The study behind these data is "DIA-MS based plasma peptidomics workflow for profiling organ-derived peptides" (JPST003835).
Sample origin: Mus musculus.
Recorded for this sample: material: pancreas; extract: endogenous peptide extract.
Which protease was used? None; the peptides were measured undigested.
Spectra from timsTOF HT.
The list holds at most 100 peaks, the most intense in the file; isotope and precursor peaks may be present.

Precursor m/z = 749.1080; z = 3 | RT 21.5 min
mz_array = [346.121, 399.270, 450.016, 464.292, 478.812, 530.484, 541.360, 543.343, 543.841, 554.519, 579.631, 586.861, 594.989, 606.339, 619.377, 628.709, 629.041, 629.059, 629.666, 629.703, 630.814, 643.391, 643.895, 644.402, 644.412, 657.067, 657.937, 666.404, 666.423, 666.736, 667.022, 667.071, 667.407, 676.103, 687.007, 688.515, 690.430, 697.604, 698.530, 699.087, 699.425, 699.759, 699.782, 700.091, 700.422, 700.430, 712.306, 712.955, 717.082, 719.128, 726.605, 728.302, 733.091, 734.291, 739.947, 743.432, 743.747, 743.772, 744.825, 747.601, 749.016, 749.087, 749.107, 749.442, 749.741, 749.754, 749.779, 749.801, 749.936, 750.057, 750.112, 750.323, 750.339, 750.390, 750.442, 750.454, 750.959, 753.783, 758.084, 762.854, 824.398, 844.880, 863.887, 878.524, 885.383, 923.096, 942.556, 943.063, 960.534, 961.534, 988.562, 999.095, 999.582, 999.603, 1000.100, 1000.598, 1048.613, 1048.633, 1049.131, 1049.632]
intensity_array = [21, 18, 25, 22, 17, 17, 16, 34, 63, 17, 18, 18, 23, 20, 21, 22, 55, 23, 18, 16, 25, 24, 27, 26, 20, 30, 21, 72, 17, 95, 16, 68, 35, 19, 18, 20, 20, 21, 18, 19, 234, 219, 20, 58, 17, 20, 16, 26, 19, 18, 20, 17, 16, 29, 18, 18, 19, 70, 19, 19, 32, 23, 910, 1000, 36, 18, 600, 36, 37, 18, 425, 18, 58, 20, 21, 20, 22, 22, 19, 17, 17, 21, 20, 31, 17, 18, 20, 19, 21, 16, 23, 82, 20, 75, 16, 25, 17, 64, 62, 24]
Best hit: AAKKTKKSLESINSRLQLVM
Est. probability: 90%
Alternative assignments: none
Mods: none
Calculated mass: 2244.2988 Da
Share of listed intensity explained: 53%
Bonds covered: 9 of 19
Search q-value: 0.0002
From protein: Large ribosomal subunit protein eL30 (Rpl30, P62889)
Location: 3-22
Residues whose order the peaks leave open: A1-K4, T5-L9, N13-L16
Identified fragments:
- b4, 399.270
- b9^2+, 478.812
- b10^2+, 543.343
- b11^2+, 586.861
- b12^2+, 643.391
- b12^2+ M+1, 643.895
- b12^2+ M+2, 644.402
- precursor-17^3+, 743.432
- precursor^3+, 749.107
- precursor^3+ M+1, 749.442
- precursor^3+ M+2, 749.779
- b16^2+, 878.524
- b17^2+, 942.556
- b17^2+ M+1, 943.063
- y8, 960.534
- y8 M+1, 961.534
- b18^2+, 999.095
- b18^2+ M+1, 999.603
- b18^2+ M+2, 1000.100
- b18^2+ M+3, 1000.598
- b19^2+, 1048.633
- b19^2+ M+1, 1049.131
- b19^2+ M+2, 1049.632